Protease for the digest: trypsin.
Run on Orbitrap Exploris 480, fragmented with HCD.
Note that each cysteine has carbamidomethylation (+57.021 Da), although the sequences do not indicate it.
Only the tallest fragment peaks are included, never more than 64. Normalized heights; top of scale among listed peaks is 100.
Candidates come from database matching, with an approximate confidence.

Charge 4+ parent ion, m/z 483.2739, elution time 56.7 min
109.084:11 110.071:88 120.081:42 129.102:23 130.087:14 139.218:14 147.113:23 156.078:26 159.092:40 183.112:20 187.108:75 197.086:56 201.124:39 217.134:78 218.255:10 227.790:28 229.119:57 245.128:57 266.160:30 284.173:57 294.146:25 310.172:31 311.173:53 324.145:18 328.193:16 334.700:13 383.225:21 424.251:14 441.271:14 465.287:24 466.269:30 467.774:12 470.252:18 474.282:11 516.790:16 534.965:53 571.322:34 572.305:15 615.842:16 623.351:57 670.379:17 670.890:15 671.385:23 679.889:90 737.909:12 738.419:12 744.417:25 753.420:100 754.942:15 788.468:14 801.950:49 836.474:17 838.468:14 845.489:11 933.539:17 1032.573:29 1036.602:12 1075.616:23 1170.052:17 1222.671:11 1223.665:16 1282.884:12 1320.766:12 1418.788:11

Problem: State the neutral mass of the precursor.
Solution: The calculation (m/z − 1.00728) × 4 returns 1929.066 Da.

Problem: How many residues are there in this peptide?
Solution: Length: 17 residues.

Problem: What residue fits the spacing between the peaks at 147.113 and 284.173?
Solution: Subtraction gives 137.060, which matches the residue mass of histidine (H) (137.059).

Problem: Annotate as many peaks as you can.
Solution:
ion	m/z
y1 +K	147.113
y2 +H	284.173
y3 +W	470.252
y5 +VT	670.379
y7 +PA	838.468
y9 +PP	1032.573
y9++	516.790
y11++ +GR	623.351
y12++ +I	679.889
y13++ +F	753.420
y14++ +P	801.950
y14+++	534.965
b2 +ID	229.119
b3 +V	328.193
b5 +PF	572.305
y1-H2O	129.102
y1-NH3	130.087
y2-H2O	266.160
y12-H2O++	670.890
y13-H2O++	744.417
b3-H2O	310.172
b13-H2O++	671.385
a2	201.124
internal PF-CO	217.134
internal PF	245.128
internal WH	324.145
internal PPAVT	466.269
internal FIGR	474.282
immonium H	110.071
immonium F	120.081
immonium W	159.092

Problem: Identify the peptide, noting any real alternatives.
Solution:
1. IDVPFIGRPPPAVTWHK: 0.99

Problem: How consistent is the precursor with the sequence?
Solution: By calculation the m/z is 483.2729, which means an error of +2.1 ppm.

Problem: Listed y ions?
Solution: y1, y2, y3, y5, y7, y9, y11, y12, y13 and y14.